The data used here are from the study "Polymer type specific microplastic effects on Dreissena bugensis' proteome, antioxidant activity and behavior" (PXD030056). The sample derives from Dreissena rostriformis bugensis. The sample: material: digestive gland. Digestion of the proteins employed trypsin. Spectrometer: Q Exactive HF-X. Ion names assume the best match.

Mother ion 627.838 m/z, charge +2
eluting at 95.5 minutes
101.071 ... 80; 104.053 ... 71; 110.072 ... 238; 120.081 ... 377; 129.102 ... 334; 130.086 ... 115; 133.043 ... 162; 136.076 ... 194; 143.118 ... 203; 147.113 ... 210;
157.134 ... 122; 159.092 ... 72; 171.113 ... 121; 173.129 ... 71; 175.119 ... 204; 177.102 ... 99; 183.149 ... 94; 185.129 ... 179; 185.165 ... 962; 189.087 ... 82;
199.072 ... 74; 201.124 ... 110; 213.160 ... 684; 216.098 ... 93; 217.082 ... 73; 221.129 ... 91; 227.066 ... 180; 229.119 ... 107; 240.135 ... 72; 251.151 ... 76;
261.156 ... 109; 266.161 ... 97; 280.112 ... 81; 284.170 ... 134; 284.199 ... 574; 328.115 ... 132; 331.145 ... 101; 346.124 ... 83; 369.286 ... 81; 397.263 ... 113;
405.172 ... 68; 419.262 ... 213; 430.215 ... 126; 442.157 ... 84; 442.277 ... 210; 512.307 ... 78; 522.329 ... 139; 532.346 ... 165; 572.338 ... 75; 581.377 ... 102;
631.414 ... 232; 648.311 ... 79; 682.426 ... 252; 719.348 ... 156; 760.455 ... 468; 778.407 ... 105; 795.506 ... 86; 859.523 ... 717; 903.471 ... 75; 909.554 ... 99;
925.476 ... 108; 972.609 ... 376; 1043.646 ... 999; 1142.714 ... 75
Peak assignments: 147.113 is y1 +K; 284.170 is y2 +H; 581.377 is y5 +AIL; 682.426 is y6 +T; 795.506 is y7 +L; 909.554 is y8 +N; 346.124 is b3 +[+42.0106]-SDT; 129.102 is y1-H2O; 130.086 is y1-NH3; 266.161 is y2-H2O; 227.066 is b2-H2O; 328.115 is b3-H2O; 442.157 is b4-H2O; 217.082 is a2; 110.072 is immonium H
Possible peptides:
* [+42.0106]-SDTNLTAILHK (very strong, 99%)
Share of listed intensity explained: 18%
Backbone bonds with an ion: 6 of 10
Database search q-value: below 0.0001
Protein: Sorbitol dehydrogenase (DPMN_113037, A0A9D4KHG1)
Position in protein: 2-12
Observed mass: 1253.661 Da
Stretches of unproven order: S1-T3, A7-L9